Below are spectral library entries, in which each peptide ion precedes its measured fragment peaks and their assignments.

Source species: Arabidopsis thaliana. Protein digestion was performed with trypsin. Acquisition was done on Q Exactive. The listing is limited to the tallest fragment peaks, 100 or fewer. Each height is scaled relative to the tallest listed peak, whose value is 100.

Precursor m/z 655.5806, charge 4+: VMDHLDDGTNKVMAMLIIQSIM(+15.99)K
"183.113","5" [SI-H2O internal]
"183.150","15"
"199.180","39" [LI-CO internal]
"201.088","5"
"201.124","35" [SI internal]
"203.084","13" [MA internal]
"203.122","20" [a2]
"211.144","11"
"215.140","6"
"226.120","5"
"227.175","5" [LI internal]
"230.150","26" [y2-CH4SO]
"231.115","13" [b2]
"242.150","23" [IQ internal]
"294.148","72" [y2]
"311.172","25" [IQS-H2O internal]
"329.184","37" [IQS internal]
"407.234","11" [y3]
"430.266","53" [y4-CH4SO]
"455.205","24" [a4]
"483.202","24" [b4]
"494.266","75" [y4]
"540.317","13"
"541.301","63"
"558.327","52" [y5-CH4SO]
"568.293","6" [a5]
"596.286","37" [b5]
"604.314","25" [y5-H2O]
"605.296","41" [y5-NH3]
"618.350","5"
"622.325","73" [y5]
"649.312","6"
"649.806","11"
"657.351","85"
"663.305","31" [b12 2+]
"671.411","94" [y6-CH4SO]
"679.302","12"
"683.328","11"
"711.316","45" [b6]
"714.819","6"
"718.386","6" [y6-NH3]
"735.409","100" [y6]
"756.362","5"
"764.344","33" [b14 2+]
"784.495","25" [y7-CH4SO]
"792.391","6"
"814.338","13"
"821.358","18" [b15-NH3 2+]
"826.334","35" [b7]
"828.499","14"
"830.371","12"
"848.503","23" [y7]
"966.405","6" [b9-H2O]
"984.415","20" [b9]
"1052.522","34"
"1098.456","54" [b10]
"1115.474","78"
"1226.552","20" [b11]
Confidence: firm

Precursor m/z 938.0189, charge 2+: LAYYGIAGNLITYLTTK
"129.102","8" [y1-H2O]
"136.076","100" [imm(Y)]
"147.113","7" [y1]
"157.134","8" [a2]
"185.129","17" [b2]
"197.129","1"
"207.114","1" [AY-CO internal]
"221.091","1" [YG internal]
"235.108","3" [AY internal]
"242.150","4" [GIA internal]
"243.110","5" [AGN internal]
"244.165","8"
"248.160","6" [y2]
"253.191","2"
"275.175","3"
"285.156","3" [GNL internal]
"299.139","23" [YY-CO internal]
"303.171","11"
"327.135","11" [YY internal]
"334.176","7" [YGI internal]
"348.193","15" [b3]
"349.207","16" [y3]
"356.192","8" [IAGN internal]
"360.193","6"
"377.218","3"
"384.156","16" [YYG internal]
"405.213","15" [YGIA internal]
"407.228","3"
"424.256","3"
"455.190","6" [AYYG internal]
"462.292","11" [y4]
"473.277","2"
"485.250","6"
"509.274","3"
"523.253","6"
"531.261","1"
"540.283","9" [a5]
"568.276","5" [b5]
"602.298","1"
"625.356","11" [y5]
"644.337","3"
"683.356","3"
"716.367","3"
"726.403","29" [y6]
"819.781","5"
"839.491","10" [y7]
"851.437","7"
"869.450","6"
"952.568","3" [y8]
"954.538","6"
"982.529","2"
"1068.552","1"
"1101.606","12"
"1123.643","15" [y10]
"1124.644","15" [y10 M+1]
"1129.587","3"
"1194.669","22" [y11]
"1195.688","14"
"1364.788","10" [y13]
"1365.774","13"
"1528.848","3"
Confidence: firm

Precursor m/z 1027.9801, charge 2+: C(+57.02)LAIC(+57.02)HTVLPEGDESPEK
"147.113","8" [y1]
"199.108","9" [PE-CO internal]
"227.102","22" [PE internal]
"239.114","2" [HT internal]
"246.127","40" [a2]
"258.144","8" [y2-H2O]
"274.121","39" [b2]
"298.097","14" [C(+57.02)H internal]
"345.159","100" [b3]
"355.197","4" [y3-H2O]
"373.208","59" [y3]
"381.133","4"
"399.149","32" [PEGD internal]
"430.246","5" [a4]
"458.243","9" [b4]
"460.240","25" [y4]
"480.204","4"
"498.216","5" [C(+57.02)HTV internal]
"528.195","2" [PEGDE internal]
"589.282","18" [y5]
"597.219","4"
"611.296","12"
"615.223","13" [PEGDES internal]
"727.341","7" [a6]
"755.333","9" [b6]
"761.332","19" [y7]
"838.371","7" [b7-H2O]
"841.329","2"
"856.385","23" [b7]
"937.433","14" [b8-H2O]
"955.450","18" [b8]
"969.427","8"
"987.425","91" [y9]
"1051.511","4"
"1068.533","31" [b9]
"1100.512","35" [y10]
"1199.576","10" [y11]
"1300.636","15" [y12]
"1437.686","12" [y13]
"1438.709","8"
"1597.697","8"
Confidence: firm